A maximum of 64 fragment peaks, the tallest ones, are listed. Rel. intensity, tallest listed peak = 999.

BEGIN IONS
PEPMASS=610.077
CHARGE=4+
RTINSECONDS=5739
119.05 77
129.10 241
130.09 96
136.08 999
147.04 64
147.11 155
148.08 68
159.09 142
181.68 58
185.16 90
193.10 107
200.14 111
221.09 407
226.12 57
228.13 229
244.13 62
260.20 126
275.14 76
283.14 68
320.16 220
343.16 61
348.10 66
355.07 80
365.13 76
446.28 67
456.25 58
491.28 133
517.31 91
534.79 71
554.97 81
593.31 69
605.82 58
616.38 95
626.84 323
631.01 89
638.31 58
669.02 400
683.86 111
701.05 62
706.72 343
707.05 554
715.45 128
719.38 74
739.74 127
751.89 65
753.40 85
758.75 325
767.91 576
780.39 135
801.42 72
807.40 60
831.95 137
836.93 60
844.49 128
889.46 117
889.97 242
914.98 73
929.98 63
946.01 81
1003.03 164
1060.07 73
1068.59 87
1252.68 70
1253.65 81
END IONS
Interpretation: YGVINLDKPANPSSHEVVAWIK
Conf.: very strong, 99%
Modifications: none
Peak assignments:
129.10,y1-H2O
130.09,y1-NH3
136.08,imm(Y)
147.11,y1
159.09,imm(W)
193.10,a2
200.14,int(IN-CO)
221.09,b2
228.13,int(IN)
244.13,int(DK)
260.20,y2
283.14,int(PAN)
320.16,b3
343.16,int(NLD)
446.28,y3
456.25,int(INLD)
491.28,y8++
517.31,y4
534.79,y9++
554.97,y15+++
593.31,b11++
605.82,parent-NH3++++
616.38,y5
626.84,y11++
631.01,y17+++
669.02,y18+++
683.86,y12++
706.72,y19+++
707.05,y19+++ isotope
715.45,y6
719.38,y13++
739.74,y20+++
758.75,y21+++
767.91,y14++
831.95,y15++
844.49,y7
889.46,y16++
889.97,y16++ isotope
946.01,y17++
1003.03,y18++
1068.59,y9

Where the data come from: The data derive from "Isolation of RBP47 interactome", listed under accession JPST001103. Organism: Arabidopsis thaliana. Sample conditions: material: leaf; extract: anti-GFP immunoprecipitate, on-bead tryptic digest. Enzymatic digestion was performed using trypsin. The experiment used LTQ Orbitrap as its mass spectrometer.